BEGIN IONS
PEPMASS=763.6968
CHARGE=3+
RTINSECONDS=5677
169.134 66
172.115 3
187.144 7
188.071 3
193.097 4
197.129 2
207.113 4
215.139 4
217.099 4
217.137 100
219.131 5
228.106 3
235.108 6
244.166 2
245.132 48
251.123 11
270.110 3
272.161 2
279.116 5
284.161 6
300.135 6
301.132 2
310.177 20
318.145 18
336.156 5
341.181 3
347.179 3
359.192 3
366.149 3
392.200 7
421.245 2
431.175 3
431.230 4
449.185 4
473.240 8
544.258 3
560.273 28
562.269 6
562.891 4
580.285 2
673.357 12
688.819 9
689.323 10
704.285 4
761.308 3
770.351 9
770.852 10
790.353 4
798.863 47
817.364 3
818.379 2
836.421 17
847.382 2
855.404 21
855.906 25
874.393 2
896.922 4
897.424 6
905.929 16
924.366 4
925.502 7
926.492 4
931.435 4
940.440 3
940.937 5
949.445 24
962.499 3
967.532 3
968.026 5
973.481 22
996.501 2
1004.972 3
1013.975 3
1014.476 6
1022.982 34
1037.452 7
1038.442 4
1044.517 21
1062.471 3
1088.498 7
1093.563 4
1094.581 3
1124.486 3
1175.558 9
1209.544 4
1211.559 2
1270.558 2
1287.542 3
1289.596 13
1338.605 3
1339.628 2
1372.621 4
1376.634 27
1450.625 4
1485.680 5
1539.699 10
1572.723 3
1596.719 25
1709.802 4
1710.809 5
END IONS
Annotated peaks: y2 at 310.18, y3 at 473.24, y4 at 560.27, y5 at 673.36, y6 at 836.42, y7 at 973.48, y8 at 1044.52, y9 at 1175.56, y10 at 1289.60, y11 at 1376.63, y11^2 at 688.82, y12 at 1539.70, y12^2 at 770.35, y13 at 1596.72, y13^2 at 798.86, y14 at 1709.80, y14^2 at 855.40, y15^2 at 905.93, y16^2 at 949.45, y17^2 at 1022.98, y18^2 at 1088.50, b2 at 245.13, b3 at 392.20, b5 at 580.29, y13-NH3^2 at 790.35, y15-H2O^2 at 896.92, y15-NH3^2 at 897.42, y16-H2O^2 at 940.44, y16-NH3^2 at 940.94, y17-H2O^2 at 1013.98, b5-H2O at 562.27, a2 at 217.14, internal TL-CO at 187.14, internal TL-H2O at 197.13, internal FS-CO at 207.11, internal TL at 215.14, internal FS-H2O at 217.10, internal FS at 235.11, internal MF-CO at 251.12, internal TLG at 272.16, internal MF at 279.12, internal HY at 301.13, internal FST-H2O at 318.15, internal FST at 336.16, internal STLG at 359.19, internal MFS at 366.15, y11^2 13C at 689.32, y12^2 13C at 770.85, y14^2 13C at 855.91, y17-H2O^2 13C at 1014.48, y14 13C at 1710.81
Sequence: IMFSTLGYSNMAHYISYYK
Probability: 0.99
Modified residues: none | Calculated monoisotopic mass: 2288.0646 Da | Error: +1.7 ppm | Bonds covered: 17 of 18 | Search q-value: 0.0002 | Protein match: Hemelipoglycoprotein, putative (IscW_ISCW021709, B7Q406) | Protein positions: 1353-1371 | Measured neutral mass: 2288.069 Da | Order taken from the database: Y18-K19

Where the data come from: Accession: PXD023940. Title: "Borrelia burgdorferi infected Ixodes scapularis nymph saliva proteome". Conditions of this sample: organism: Ixodes scapularis; material: saliva. Peptides were produced with trypsin as the protease. Recorded on Q Exactive.